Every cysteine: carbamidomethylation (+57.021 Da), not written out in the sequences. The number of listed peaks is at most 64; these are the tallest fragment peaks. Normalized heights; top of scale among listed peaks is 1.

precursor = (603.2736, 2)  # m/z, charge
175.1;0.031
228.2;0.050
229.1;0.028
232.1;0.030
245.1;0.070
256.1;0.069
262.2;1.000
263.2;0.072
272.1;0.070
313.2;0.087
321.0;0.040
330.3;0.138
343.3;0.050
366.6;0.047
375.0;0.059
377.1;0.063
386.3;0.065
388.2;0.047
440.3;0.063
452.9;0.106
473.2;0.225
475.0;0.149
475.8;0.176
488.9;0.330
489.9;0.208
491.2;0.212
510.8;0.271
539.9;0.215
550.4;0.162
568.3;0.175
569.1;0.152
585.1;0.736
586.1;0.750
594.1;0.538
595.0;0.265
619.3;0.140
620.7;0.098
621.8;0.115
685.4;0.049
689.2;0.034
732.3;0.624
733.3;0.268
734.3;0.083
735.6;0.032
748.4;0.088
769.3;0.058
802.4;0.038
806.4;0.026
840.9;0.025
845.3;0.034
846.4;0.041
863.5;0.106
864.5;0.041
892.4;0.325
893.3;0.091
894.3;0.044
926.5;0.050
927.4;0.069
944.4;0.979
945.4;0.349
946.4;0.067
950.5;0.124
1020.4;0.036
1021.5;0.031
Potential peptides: no peptide assigned

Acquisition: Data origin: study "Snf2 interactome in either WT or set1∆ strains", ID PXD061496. The sample was taken from Saccharomyces cerevisiae. The study asks whether the histone H3K4 methyltransferase complex SET1C/COMPASS interacts with and methylates the SWI/SNF remodeler subunit Snf2 in vivo. GFP-tagged Snf2 was affinity-purified with GFP nanobodies from wild-type and set1 deletion yeast strains (three biological replicates each, plus untagged controls), and co-purifying proteins and modifications were identified by LC-MS/MS. The sample: material: Snf2-GFP affinity purification; extract: GFP nanobody pull-down, in-gel trypsin digest. Enzyme: trypsin. Spectra were acquired on Orbitrap Fusion. MS2 resolution: low (0.5 m/z tolerance).